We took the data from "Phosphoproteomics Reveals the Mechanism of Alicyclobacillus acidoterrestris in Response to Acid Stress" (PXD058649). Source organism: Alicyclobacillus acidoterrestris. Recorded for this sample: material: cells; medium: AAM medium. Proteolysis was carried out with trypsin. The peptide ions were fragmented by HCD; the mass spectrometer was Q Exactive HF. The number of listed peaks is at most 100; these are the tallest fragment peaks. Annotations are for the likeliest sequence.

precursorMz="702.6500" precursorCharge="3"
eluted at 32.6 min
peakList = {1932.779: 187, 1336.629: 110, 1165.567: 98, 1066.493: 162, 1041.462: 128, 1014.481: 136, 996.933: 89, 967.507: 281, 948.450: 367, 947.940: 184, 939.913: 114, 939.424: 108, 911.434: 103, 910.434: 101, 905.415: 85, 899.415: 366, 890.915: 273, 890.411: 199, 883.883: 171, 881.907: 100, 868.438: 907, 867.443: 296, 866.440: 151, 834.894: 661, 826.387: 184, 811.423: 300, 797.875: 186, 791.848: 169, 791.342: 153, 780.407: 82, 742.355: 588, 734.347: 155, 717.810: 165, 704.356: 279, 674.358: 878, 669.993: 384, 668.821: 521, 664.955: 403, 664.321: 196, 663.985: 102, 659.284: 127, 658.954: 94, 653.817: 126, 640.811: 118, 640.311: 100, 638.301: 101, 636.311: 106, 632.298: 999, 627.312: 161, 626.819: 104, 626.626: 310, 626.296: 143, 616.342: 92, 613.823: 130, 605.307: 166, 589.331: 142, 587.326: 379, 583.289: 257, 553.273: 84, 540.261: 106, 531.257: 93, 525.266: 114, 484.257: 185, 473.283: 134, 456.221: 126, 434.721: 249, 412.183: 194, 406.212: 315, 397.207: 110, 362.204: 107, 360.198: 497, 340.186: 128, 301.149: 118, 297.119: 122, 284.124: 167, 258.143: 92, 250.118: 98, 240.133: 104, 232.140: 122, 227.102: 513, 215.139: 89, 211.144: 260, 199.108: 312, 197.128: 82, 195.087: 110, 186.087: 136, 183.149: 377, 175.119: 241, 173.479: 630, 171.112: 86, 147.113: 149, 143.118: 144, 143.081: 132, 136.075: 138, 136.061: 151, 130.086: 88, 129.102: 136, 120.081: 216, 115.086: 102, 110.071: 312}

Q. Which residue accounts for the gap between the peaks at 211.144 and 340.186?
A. Taking the difference yields 129.042, in agreement with glutamate (E), residue mass 129.043.

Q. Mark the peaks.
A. imm. H 110.07 | imm. F 120.08 | IG-CO internal 143.12 | IG internal 171.11 | y1 175.12 | a2 183.15 | GQ internal 186.09 | GH internal 195.09 | PE-CO internal 199.11 | b2 211.14 | PE internal 227.10 | y2 232.14 | PEG internal 284.12 | b3 340.19 | y4 360.20 | b4 397.21 | y8^2+ 406.21 | PEGQ internal 412.18 | y9^2+ 434.72 | y5 473.28 | y10^2+ 484.26 | b5 525.27 | y11-NH3^2+ 540.26 | y12-H3PO4^2+ 583.29 | y6 587.33 | y13-H3PO4^2+ 640.31 | y13-H3PO4^2+ isotope 640.81 | y19^3+ 664.96 | y14-H3PO4^2+ 668.82 | precursor-H3PO4^3+ 669.99 | y7 674.36 | y14^2+ 717.81 | y15-H3PO4^2+ 742.36 | y15^2+ 791.34 | y15^2+ isotope 791.85 | y8 811.42 | y17-H3PO4^2+ 834.89 | y9 868.44 | y17^2+ 883.88 | y18-H3PO4^2+ 899.42 | y19-H3PO4^2+ 947.94 | y19-H3PO4^2+ isotope 948.45 | y10 967.51 | y19^2+ 996.93 | b10-H3PO4 1041.46 | y12-H3PO4 1165.57 | y14-H3PO4 1336.63

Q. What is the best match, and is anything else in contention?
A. LPEGQFGNS(+79.97)EVGHSNIGAGR (firm)